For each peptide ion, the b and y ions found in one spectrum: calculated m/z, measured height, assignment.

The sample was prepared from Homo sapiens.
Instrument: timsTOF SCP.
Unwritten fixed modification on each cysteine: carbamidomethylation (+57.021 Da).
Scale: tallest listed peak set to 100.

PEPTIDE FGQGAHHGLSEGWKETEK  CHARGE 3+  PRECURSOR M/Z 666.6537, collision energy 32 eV
205.10: 6 (b2); 276.16: 75 (y2)
333.16: 19 (b3); 377.20: 55 (y3)
390.18: 70 (b4); 396.68: 67 (b8 2+)
410.71: 80 (y6 2+); 439.22: 81 (y7 2+)
453.22: 94 (b9 2+); 496.74: 51 (b10 2+)
503.75: 64 (y8 2+); 506.25: 82 (y4)
561.26: 67 (b11 2+); 589.77: 68 (b12 2+)
598.27: 44 (b6); 632.31: 100 (y11 2+)
634.34: 44 (y5); 682.81: 30 (b13 2+)
700.84: 28 (y12 2+); 735.33: 64 (b7)
769.37: 62 (y13 2+); 792.35: 56 (b8)
804.89: 78 (y14 2+); 820.42: 66 (y6)
833.40: 71 (y15 2+); 861.90: 63 (b16 2+)
877.44: 62 (y7); 897.43: 56 (y16 2+)
905.44: 35 (b9); 925.94: 92 (y17 2+)
926.42: 68 (b17 2+); 1006.48: 43 (y8)
1093.52: 70 (y9); 1121.51: 65 (b11)

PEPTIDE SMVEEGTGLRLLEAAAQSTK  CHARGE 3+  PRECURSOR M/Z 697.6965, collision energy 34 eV
318.15: 100 (b3); 447.19: 36 (b4)
534.29: 39 (y5); 576.23: 38 (b5)
605.33: 30 (y6); 679.39: 45 (y13 2+)
758.43: 38 (y15 2+); 805.41: 28 (y8)
822.95: 38 (y16 2+); 887.47: 50 (y17 2+)
937.00: 40 (y18 2+)

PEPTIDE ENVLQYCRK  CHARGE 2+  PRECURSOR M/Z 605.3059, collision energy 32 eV
244.09: 70 (b2); 343.16: 100 (b3)
463.24: 82 (y3); 584.30: 74 (b5)
626.31: 61 (y4); 754.37: 77 (y5)
867.45: 99 (y6)

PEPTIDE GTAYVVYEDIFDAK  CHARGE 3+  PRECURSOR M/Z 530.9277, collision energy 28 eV
333.18: 33 (y3); 393.18: 55 (b4)
480.25: 76 (y4); 492.25: 44 (b5)
500.73: 100 (y8 2+); 591.31: 35 (b6)
593.33: 54 (y5); 708.36: 54 (y6)
754.38: 94 (b7); 837.40: 45 (y7)
998.45: 72 (b9); 1000.46: 40 (y8)
1099.53: 36 (y9)

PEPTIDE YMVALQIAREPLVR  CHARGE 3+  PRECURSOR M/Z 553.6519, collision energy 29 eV
295.11: 30 (b2); 385.24: 69 (y6 2+)
394.18: 45 (b3); 484.32: 51 (y4)
541.33: 49 (y9 2+); 597.87: 44 (y10 2+)
613.37: 34 (y5); 633.39: 40 (y11 2+)
682.92: 100 (y12 2+); 748.44: 27 (y13 2+)

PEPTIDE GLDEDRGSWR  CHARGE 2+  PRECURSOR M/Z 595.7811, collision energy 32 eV
286.14: 9 (b3); 361.20: 87 (y2)
415.18: 100 (b4); 448.23: 97 (y3)
505.25: 89 (y4); 686.31: 84 (b6)
743.33: 47 (b7); 830.36: 70 (b8)
1016.44: 52 (b9)

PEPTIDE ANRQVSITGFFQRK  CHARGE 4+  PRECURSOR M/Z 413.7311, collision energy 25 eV
303.21: 44 (y2); 342.19: 58 (b3)
363.21: 100 (y5 2+); 431.27: 72 (y3)
442.24: 68 (y7 2+); 470.25: 70 (b4)
542.30: 74 (y9 2+); 569.32: 68 (b5)
578.34: 81 (y4); 656.35: 38 (b6)
725.41: 81 (y5); 782.43: 63 (y6)
870.48: 47 (b8); 883.48: 46 (y7)

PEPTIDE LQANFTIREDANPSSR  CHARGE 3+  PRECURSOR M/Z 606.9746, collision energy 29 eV
242.15: 46 (b2); 313.19: 97 (b3)
446.24: 33 (y4); 560.28: 71 (y5)
572.79: 100 (y10 2+); 630.32: 60 (b11 2+)
696.85: 74 (y12 2+); 753.87: 88 (y13 2+)
788.43: 22 (b7); 789.39: 40 (y14 2+)
853.42: 73 (y15 2+)

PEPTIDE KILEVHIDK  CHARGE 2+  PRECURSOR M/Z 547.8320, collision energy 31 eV
242.19: 95 (b2); 262.14: 32 (y2)
355.27: 50 (b3); 375.22: 84 (y3)
512.28: 86 (y4); 583.38: 63 (b5)
611.35: 70 (y5); 720.44: 34 (b6)
740.39: 48 (y6); 833.52: 35 (b7)
853.48: 100 (y7); 948.55: 75 (b8)
966.56: 87 (y8)

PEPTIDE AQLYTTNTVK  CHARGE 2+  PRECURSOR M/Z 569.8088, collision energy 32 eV
246.18: 79 (y2); 313.19: 100 (b3)
347.23: 81 (y3); 461.27: 46 (y4)
476.25: 54 (b4); 562.32: 83 (y5)
663.37: 65 (y6); 826.43: 73 (y7)
939.51: 62 (y8)

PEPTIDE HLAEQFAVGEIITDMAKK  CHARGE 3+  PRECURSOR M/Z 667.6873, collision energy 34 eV
363.68: 60 (b6 2+); 451.23: 64 (b4)
460.27: 97 (y8 2+); 477.25: 50 (b9 2+)
477.29: 53 (y4); 541.77: 100 (b10 2+)
579.29: 19 (b5); 598.31: 60 (b11 2+)
602.83: 55 (y11 2+); 693.36: 20 (y6)
726.36: 61 (b6); 797.39: 50 (b7)
806.44: 62 (y7); 875.96: 53 (y16 2+)
896.46: 46 (b8); 919.53: 57 (y8)
932.50: 78 (y17 2+); 953.48: 23 (b9)
1082.53: 15 (b10); 1105.59: 84 (y10)

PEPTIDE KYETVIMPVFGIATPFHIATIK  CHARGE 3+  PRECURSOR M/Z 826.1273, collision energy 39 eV
463.78: 64 (y8 2+); 481.75: 92 (b8 2+)
549.82: 100 (y10 2+); 621.32: 43 (b5)
634.87: 42 (y12 2+); 689.88: 79 (b12 2+)
708.41: 85 (y13 2+); 725.39: 53 (b13 2+)
734.41: 68 (b6); 775.92: 65 (b14 2+)
865.45: 83 (b7); 871.99: 41 (y16 2+)
926.55: 42 (y8); 1027.59: 15 (y9)
1028.59: 46 (y19 2+); 1061.57: 32 (b9)
1098.63: 53 (y10); 1174.64: 53 (y21 2+)
1208.64: 45 (b10); 1211.71: 31 (y11)